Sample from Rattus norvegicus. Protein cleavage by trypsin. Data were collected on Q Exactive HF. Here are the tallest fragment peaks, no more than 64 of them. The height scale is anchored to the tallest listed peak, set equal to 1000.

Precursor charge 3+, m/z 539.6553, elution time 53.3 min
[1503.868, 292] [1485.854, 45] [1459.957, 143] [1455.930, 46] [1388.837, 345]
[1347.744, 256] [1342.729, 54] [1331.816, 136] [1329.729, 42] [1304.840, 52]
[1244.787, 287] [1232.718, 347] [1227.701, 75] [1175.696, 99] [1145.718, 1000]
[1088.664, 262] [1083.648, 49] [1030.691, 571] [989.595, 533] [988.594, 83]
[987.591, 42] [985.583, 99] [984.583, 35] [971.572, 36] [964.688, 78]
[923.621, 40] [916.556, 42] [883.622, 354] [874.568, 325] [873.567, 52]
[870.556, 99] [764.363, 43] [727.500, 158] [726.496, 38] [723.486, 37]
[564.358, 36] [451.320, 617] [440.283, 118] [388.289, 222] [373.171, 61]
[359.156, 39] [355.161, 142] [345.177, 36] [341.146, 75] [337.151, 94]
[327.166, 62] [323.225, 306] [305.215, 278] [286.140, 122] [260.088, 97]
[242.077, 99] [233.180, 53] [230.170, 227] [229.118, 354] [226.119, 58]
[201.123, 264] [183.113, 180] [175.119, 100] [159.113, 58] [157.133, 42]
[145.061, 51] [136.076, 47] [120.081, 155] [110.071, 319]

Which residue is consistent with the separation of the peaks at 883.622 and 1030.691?
The residue mass of phenylalanine (F) is 147.068, which matches the gap of 147.069.

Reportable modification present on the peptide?
Yes - a TMTpro tag on K8 and a TMTpro tag on K9.

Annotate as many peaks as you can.
imm. F (120.081) | int(GS) (145.061) | a2 (201.123) | b2 (229.118) | int(DGS-H2O) (242.077) | int(DGS) (260.088) | b3 (286.140) | intact tag (305.215) | a4 (345.177) | b4-H2O (355.161) | int(DGSV) (359.156) | b4 (373.171) | y1 (451.320) | y4-H2O^2+ (564.358) | y2 (883.622) | y3 (1030.691) | y4 (1145.718) | y5 (1244.787) | y6 (1331.816) | y7 (1388.837) | y8-H2O (1485.854) | y8 (1503.868)

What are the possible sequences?
LDGSVDFK(tmtpro)K(tmtpro)
How sure: high

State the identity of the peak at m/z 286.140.
m/z 286.140 is assigned as b3, that is, the first 3 residues (LDG), charge 1+.